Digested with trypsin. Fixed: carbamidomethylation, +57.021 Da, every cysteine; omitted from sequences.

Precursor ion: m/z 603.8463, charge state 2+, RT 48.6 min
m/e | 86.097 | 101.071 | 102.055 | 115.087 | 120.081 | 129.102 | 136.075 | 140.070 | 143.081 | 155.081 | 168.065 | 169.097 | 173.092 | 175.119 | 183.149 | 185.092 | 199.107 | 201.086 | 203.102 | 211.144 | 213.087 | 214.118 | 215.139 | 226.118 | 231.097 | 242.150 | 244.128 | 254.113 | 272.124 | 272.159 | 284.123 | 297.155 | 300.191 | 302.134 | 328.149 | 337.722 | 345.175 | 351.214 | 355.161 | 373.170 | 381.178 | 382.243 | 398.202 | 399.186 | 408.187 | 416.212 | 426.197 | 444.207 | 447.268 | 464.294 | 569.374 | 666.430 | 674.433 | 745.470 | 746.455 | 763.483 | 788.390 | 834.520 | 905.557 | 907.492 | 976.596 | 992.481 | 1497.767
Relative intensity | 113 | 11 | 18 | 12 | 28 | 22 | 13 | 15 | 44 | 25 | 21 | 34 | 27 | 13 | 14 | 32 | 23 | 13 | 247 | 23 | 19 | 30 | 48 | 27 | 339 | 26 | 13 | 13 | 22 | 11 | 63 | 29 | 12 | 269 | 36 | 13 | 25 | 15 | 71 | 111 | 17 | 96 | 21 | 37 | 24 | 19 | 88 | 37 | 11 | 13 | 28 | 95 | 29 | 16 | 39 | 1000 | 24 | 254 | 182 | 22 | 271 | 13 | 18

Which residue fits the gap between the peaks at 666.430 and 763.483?
The two peaks differ by 97.053; this matches proline (P), residue mass 97.053.

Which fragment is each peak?
y3 at 300.19; y5 at 569.37; y6 at 666.43; y7 at 763.48; y7^2 at 382.24; y8 at 834.52; y9 at 905.56; y10 at 976.60; b2 at 231.10; b3 at 302.13; b4 at 373.17; b5 at 444.21; b9 at 907.49; y7-NH3 at 746.46; b2-H2O at 213.09; b3-H2O at 284.12; b4-H2O at 355.16; b5-H2O at 426.20; a2 at 203.10; a4 at 345.18; a5 at 416.21; int(AA-CO) at 115.09; int(AA) at 143.08; int(AP) at 169.10; int(EA-CO) at 173.09; int(LP-CO) at 183.15; int(EA) at 201.09; int(LP) at 211.14; int(AAA) at 214.12; int(EAA-H2O) at 254.11; int(EAA) at 272.12; int(PPR) at 351.21; int(PPRL) at 464.29; int(PPRLPL) at 674.43; imm(L/I) at 86.10; imm(E) at 102.06

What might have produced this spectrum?
1) TEAAAPPRLPLA (prob. 0.99)